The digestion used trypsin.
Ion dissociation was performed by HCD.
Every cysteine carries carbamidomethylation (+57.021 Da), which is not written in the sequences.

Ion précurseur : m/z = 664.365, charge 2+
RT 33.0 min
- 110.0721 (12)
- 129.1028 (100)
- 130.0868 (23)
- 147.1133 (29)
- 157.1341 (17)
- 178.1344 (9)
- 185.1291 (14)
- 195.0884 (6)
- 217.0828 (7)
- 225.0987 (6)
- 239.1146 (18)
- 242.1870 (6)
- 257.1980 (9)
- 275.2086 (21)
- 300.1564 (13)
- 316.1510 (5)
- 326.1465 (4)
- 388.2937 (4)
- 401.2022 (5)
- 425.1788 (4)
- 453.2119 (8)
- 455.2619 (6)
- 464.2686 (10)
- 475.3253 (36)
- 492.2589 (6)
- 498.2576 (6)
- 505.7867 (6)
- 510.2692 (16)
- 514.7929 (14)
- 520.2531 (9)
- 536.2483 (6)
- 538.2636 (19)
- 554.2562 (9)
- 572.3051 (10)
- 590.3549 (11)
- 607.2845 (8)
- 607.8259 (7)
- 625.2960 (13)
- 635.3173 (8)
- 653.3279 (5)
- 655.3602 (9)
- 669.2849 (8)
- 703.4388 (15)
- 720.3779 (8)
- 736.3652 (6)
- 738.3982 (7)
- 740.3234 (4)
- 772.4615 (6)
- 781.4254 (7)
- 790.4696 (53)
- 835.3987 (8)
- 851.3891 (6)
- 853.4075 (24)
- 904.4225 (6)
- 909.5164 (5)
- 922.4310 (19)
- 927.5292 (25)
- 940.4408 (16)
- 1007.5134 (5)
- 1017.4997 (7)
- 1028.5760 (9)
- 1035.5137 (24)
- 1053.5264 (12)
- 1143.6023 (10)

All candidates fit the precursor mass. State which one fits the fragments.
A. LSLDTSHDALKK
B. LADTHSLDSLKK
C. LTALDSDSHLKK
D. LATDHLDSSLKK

B.

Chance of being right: 99%
What each peak is: {"129.1028": "y1-H2O", "790.4696": "y7", "475.3253": "y4", "147.1133": "y1", "927.5292": "y8", "853.4075": "b8", "1035.5137": "b10-H2O", "130.0868": "y1-NH3", "275.2086": "y2", "922.4310": "b9-H2O", "538.2636": "b5", "239.1146": "internal TH", "157.1341": "a2", "510.2692": "a5", "940.4408": "b9", "703.4388": "y6", "185.1291": "b2", "514.7929": "y9²⁺", "300.1564": "b3", "625.2960": "b6", "110.0721": "immonium H", "1053.5264": "b10", "590.3549": "y5", "572.3051": "y10²⁺", "1143.6023": "y10", "464.2686": "y8²⁺", "257.1980": "y2-H2O", "655.3602": "precursor-H2O²⁺", "1028.5760": "y9", "520.2531": "b5-H2O", "453.2119": "internal HSLD", "835.3987": "b8-H2O", "607.2845": "b6-H2O", "607.8259": "y11²⁺", "217.0828": "internal DT", "505.7867": "y9-H2O²⁺", "772.4615": "y7-H2O", "242.1870": "internal LK", "225.0987": "internal HS", "455.2619": "y8-H2O²⁺", "909.5164": "y8-H2O", "316.1510": "internal SLD", "401.2022": "b4", "425.1788": "internal ADTH", "326.1465": "internal THS", "388.2937": "y3"}